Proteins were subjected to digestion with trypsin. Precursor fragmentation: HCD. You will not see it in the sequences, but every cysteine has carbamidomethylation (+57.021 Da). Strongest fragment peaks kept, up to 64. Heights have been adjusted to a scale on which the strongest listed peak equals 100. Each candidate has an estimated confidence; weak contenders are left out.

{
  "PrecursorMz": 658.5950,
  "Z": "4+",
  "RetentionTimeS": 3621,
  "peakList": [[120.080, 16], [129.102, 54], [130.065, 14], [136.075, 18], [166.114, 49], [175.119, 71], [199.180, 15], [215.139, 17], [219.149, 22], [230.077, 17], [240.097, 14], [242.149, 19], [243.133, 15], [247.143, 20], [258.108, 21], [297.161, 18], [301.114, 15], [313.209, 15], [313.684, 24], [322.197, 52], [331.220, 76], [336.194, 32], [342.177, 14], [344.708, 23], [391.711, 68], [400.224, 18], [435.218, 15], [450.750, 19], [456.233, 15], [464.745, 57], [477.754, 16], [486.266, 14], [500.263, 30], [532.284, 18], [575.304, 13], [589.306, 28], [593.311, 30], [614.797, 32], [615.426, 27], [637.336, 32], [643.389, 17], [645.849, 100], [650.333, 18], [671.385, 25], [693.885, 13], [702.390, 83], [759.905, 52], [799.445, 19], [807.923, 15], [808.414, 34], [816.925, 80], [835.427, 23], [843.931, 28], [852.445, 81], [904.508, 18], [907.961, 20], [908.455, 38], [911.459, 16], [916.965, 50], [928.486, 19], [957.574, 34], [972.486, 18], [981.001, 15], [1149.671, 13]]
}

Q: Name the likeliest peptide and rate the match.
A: KGRDTLQEANDILNNLKDFDRR [99%]

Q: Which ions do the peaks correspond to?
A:
120.080  immonium F
166.114  y2^2
175.119  y1
215.139  TL internal
230.077  ND internal
240.097  QE-H2O internal
242.149  LQ internal
258.108  QE internal
297.161  y4^2
301.114  AND internal
313.209  y2-H2O
331.220  y2
336.194  b6^2
342.177  LNN internal
391.711  b7-NH3^2
400.224  b7^2
456.233  b8-NH3^2
464.745  b8^2
486.266  RDTL internal
500.263  b9^2
532.284  y8^2
575.304  y4-H2O
589.306  y9^2
593.311  y4
614.797  b11^2
637.336  y10-NH3^2
643.389  a6
645.849  y10^2
671.385  b6
702.390  y11^2
759.905  y12^2
799.445  b7
807.923  y13-H2O^2
808.414  y13-NH3^2
816.925  y13^2
843.931  y14-NH3^2
852.445  y14^2
907.961  y15-H2O^2
908.455  y15-NH3^2
911.459  b8-NH3
916.965  y15^2
928.486  b8
972.486  y16-NH3^2
981.001  y16^2

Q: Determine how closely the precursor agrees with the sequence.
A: m/z (calc) = 658.5954; error = -0.6 ppm.

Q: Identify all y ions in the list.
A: y1, y2, y4, y8, y9, y10, y11, y12, y13, y14, y15 and y16.

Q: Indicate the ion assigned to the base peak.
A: m/z 645.849 is labelled y10^2, which refers to the last 10 residues (LNNLKDFDRR), charge 2+.

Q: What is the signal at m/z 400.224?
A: Ion b7^2 is the peak at m/z 400.224: the first 7 residues (KGRDTLQ), charge 2+.